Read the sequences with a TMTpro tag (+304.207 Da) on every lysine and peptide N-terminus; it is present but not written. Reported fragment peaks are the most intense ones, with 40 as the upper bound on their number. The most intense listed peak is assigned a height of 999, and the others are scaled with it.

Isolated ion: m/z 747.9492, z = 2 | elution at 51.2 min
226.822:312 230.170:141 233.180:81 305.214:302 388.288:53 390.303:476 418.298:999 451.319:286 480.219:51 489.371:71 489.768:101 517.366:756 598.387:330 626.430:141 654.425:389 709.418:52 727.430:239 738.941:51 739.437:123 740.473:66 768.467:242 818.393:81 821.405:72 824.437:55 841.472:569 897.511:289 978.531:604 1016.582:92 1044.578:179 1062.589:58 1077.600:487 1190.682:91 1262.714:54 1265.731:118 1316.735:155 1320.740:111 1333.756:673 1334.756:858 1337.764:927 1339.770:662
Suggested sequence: IVHNEFK
Reliability: very high, 99%
Modified residues: only the fixed ones
Formula: C57[13C]14H113N13[15N]4O17
Calculated mass: 1493.8851 Da
Precursor error: -0.9 ppm
Source protein: ATP synthase gamma chain (atpG, Q6MGM6)
Residues: 170-176
Protein's organism: Bdellovibrio bacteriovorus
Observed mass: 1493.884 Da
Annotation: 451.319: y1; 598.387: y2; 727.430: y3; 841.472: y4; 978.531: y5; 489.768: y5^2; 1077.600: y6; 418.298: b1; 517.366: b2; 654.425: b3; 768.467: b4; 897.511: b5; 1044.578: b6; 709.418: y3-H2O; 390.303: a1; 489.371: a2; 626.430: a3; 740.473: a4; 1016.582: a6; 738.941: parent-H2O^2; 739.437: parent-NH3^2; 480.219: internal-VHNE; 305.214: tag ion

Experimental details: The sample was obtained from Bdellovibrio bacteriovorus HD100. Recorded for this sample: strain: HD100 and K-12 MG1655; material: cell pellet; genotype: wild type; medium: Ca/HEPES buffer. Enzymatic digestion was performed using trypsin. The peptides were measured on Orbitrap Fusion Lumos.